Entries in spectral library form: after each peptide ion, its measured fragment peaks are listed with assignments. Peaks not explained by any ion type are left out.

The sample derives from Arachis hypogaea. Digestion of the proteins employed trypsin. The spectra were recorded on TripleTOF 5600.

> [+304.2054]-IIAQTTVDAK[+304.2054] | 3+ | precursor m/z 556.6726
305.21 | 42 intact tag
390.30 | 11 a(1)+
418.30 | 100 b(1)+
451.31 | 91 y(1)+
522.35 | 36 y(2)+
531.38 | 68 b(2)+
602.41 | 33 b(3)+
637.37 | 39 y(3)+
730.48 | 19 b(4)+
736.46 | 33 y(4)+
837.49 | 12 y(5)+
914.55 | 20 b(6)-H2O+
Probability: 99%